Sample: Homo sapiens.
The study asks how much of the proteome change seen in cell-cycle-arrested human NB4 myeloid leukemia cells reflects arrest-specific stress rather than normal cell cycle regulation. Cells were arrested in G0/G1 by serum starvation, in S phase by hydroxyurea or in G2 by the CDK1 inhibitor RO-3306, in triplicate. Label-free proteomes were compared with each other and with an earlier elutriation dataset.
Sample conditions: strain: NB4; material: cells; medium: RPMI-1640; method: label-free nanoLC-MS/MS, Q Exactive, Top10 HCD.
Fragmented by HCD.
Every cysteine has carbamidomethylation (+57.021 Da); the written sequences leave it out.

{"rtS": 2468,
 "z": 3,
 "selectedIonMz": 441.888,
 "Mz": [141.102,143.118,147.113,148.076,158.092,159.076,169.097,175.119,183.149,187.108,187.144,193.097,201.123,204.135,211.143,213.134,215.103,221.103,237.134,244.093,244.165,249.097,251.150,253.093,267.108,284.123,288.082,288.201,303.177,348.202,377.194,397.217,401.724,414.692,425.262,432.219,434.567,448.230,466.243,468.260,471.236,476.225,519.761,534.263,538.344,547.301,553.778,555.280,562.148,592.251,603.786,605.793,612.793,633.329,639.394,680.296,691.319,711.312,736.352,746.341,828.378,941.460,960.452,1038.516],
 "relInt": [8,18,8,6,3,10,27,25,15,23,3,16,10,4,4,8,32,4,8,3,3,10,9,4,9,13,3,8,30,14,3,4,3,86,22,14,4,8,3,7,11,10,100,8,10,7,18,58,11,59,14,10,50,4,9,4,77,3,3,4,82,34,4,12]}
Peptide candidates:
1. VDAPLHVCEQR (confident)
Matched intensity: 74%; Measured neutral mass: 1322.642 Da; Order taken from the database: none
Assigned peaks:
175.119	y1
303.177	y2
432.219	y3
592.251	y4
691.319	y5
828.378	y6
414.692	y6^2
941.460	y7
471.236	y7^2
1038.516	y8
519.761	y8^2
555.280	y9^2
612.793	y10^2
215.103	b2
633.329	b6
158.092	y1-NH3
603.786	y10-H2O^2
187.108	a2
141.102	internal AP-CO
169.097	internal AP
183.149	internal PL-CO
211.143	internal PL
237.134	internal HV
251.150	internal LH
284.123	internal DAP
348.202	internal PLH